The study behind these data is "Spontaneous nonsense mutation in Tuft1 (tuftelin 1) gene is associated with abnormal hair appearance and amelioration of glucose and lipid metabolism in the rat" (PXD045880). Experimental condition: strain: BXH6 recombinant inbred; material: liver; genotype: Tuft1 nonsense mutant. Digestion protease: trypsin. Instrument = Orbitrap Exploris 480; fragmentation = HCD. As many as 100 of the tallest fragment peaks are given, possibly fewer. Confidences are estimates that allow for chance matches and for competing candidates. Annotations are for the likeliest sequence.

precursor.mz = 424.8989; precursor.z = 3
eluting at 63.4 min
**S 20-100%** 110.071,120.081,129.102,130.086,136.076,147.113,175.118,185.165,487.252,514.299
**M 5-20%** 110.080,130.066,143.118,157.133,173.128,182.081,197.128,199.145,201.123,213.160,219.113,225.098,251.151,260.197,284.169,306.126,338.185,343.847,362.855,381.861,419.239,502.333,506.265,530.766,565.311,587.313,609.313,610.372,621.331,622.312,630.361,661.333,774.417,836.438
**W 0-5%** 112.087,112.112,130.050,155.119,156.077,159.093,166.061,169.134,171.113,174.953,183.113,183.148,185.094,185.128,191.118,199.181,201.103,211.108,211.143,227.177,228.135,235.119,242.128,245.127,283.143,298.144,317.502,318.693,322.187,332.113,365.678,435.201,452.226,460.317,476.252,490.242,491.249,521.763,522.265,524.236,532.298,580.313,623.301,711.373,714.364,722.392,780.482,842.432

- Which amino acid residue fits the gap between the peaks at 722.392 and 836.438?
  A residue mass of 114.043, that of asparagine (N), matches the observed gap of 114.046.

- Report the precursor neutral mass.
  1271.675 Da, i.e. (m/z − 1.00728) × 3.

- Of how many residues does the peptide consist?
  A total of 11 residues.

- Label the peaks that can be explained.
  147.113,y1 +K
260.197,y2 +L
460.317,y4 +TV
609.313,y5 +C[+45.9877]
722.392,y6 +L
836.438,y7 +N
487.252,y8²⁺ +H
530.766,y9²⁺ +S
587.313,y10²⁺ +L
213.160,b2 +VL
129.102,y1-H2O
130.086,y1-NH3
521.763,y9-H2O²⁺
419.239,b4-H2O
185.165,a2
338.185,internal LSH
452.226,internal LSHN
110.071,immonium H
522.265,y9-H2O²⁺ iso1

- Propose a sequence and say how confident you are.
  VLSHNLC[+45.9877]TVLK, probability 99%

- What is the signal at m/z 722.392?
  m/z: 722.392 | Ion: y6 | Description: the last 6 residues (LCTVLK), charge 1+

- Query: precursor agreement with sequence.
  By calculation the m/z is 424.8983, which means an error of +1.5 ppm.

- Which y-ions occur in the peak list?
  y1, y2, y4, y5, y6, y7, y8, y9 and y10.